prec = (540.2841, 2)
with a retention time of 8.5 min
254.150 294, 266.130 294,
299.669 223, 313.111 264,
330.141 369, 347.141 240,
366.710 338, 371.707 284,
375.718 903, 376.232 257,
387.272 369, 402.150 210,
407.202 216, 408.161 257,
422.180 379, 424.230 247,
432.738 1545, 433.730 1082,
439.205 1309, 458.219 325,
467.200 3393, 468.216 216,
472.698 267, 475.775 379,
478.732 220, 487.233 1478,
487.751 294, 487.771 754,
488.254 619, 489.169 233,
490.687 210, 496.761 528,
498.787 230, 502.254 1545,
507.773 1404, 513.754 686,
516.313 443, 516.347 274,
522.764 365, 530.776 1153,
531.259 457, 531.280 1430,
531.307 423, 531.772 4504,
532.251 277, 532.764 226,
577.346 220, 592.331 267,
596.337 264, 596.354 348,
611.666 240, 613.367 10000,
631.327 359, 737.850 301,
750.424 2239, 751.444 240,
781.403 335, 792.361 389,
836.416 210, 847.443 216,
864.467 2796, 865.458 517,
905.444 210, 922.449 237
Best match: SQNHPEVLR
Probability correct: 99%
PTMs: none
Theoretical neutral mass: 1078.5520 Da
Protein match: Membrane spanning 4-domains A3 (MS4A3, A0AAA9SND7)
Residues: 74-82
Precursor neutral mass: 1078.554 Da
Order taken from the database: none
Fragment assignments: 313.11 b_3-NH3, 330.14 b_3, 366.71 y_6-H2O++, 375.72 y_6++, 387.27 y_3, 424.23 y_7-NH3++, 432.74 y_7++, 439.21 a_4, 467.20 b_4, 488.25 y_8-NH3++, 496.76 y_8++, 516.31 y_4, 531.28 prec-H2O++, 531.77 prec-NH3++, 596.34 y_5-NH3, 613.37 y_5, 750.42 y_6, 792.36 b_7, 847.44 y_7-NH3, 864.47 y_7, 905.44 b_8

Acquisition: organism=Bos taurus. Experimental condition: material: feces; setting: rewilded free-ranging herd, forest and coastal foraging; extract: microbial cell protein, in-gel tryptic digest. The digestion used trypsin. Spectra were acquired on timsTOF Pro.